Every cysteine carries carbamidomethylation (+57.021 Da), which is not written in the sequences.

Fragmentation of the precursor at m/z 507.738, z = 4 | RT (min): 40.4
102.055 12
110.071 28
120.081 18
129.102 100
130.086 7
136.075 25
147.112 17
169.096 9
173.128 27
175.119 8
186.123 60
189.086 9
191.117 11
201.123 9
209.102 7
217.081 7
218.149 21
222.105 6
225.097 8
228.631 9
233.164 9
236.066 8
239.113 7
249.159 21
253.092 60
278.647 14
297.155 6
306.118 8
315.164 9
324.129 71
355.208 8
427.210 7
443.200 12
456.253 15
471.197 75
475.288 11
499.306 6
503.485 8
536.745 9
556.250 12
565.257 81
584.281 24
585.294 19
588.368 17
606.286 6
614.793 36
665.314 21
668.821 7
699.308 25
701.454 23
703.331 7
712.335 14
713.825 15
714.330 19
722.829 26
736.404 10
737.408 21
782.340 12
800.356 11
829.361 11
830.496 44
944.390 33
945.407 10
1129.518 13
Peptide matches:
  DHAFIDTVGKDDEETHAK (almost certain)
Modified residues: none
Chemical formula: C86H130N24O33
Calculated mass: 2026.9232 Da
Intensity explained: 73%
Stretches of unproven order: D1-H2, D12-E13
Peak annotations:
147.112: y1
218.149: y2
355.208: y3
456.253: y4
228.631: y4++
585.294: y5
829.361: y7
944.390: y8
536.745: y9++
565.257: y10++
614.793: y11++
665.314: y12++
722.829: y13++
253.092: b2
324.129: b3
471.197: b4
584.281: b5
699.308: b6
800.356: b7
129.102: y1-H2O
130.086: y1-NH3
201.123: y2-NH3
556.250: y10-H2O++
713.825: y13-H2O++
306.118: b3-H2O
782.340: b7-H2O
225.097: a2
443.200: a4
503.485: precursor-NH3++++
186.123: int. GK
189.086: int. DT-CO
209.102: int. HA
217.081: int. DT
239.113: int. TH
102.055: Imm-E
110.071: Imm-H
120.081: Imm-F
714.330: y13-H2O++ 13C

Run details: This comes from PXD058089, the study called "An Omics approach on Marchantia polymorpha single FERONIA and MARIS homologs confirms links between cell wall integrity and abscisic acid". In terms of species, the sample is from Marchantia polymorpha. The study compares Marchantia polymorpha knock-down mutants of the FERONIA homolog (Mpfer-1) and the MARIS homolog (Mpmri-1) with wild-type Tak-1 and Tak-2 by transcriptomics and proteomics. It asks how these cell wall integrity components regulate defense and abscisic acid responses. Conditions of this sample: run type: fraction series; material: thallus with rhizoids; pooled conditions: Tak-1, Tak-2, Mpfer-1, Mpmri-1; extract: strong cation exchange fractionation; fraction: SCX fraction 8. Peptides were produced with trypsin as the protease. Fragmentation: HCD; instrument: Q Exactive Plus.